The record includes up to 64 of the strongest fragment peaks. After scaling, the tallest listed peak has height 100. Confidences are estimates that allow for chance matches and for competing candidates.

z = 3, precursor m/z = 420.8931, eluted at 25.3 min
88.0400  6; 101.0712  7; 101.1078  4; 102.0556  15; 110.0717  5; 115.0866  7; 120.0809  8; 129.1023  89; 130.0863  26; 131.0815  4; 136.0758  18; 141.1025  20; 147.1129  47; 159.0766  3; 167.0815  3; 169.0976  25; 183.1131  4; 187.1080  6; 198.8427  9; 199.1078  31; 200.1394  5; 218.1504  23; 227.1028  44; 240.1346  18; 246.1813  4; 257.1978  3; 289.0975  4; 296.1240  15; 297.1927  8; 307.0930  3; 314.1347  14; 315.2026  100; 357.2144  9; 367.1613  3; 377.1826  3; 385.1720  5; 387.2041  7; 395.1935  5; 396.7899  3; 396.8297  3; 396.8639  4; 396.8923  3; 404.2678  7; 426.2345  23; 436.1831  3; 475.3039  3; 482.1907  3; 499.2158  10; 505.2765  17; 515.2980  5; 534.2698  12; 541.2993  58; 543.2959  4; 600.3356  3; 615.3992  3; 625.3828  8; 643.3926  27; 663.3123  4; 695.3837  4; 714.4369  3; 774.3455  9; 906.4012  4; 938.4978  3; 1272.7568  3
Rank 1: IKIDQEC[+57.0215]QVK
Estimated probability: 0.90
PTMs: carbamidomethylation on C7
Molecular formula: C53H93N15O18S
Theoretical neutral mass: 1259.6544 Da
Precursor error: +2.5 ppm
Explained intensity: 28%
Backbone bonds with an ion: 5 of 9
Annotated peaks:
88.04,D immonium
101.07,Q immonium
101.11,K immonium
102.06,E immonium
129.10,y_1-18
130.09,y_1-17
147.11,y_1
246.18,y_2
357.21,y_3-17
534.27,y_4
663.31,y_5
774.35,y_6-17
906.40,y_7

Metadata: The sample was prepared from Schistosoma mansoni. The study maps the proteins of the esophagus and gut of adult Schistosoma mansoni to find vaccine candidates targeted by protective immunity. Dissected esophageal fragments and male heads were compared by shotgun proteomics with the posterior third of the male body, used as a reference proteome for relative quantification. Sample details: material: esophageal fragment; time: adult, 45 days after mouse infection. Digestion was done with trypsin.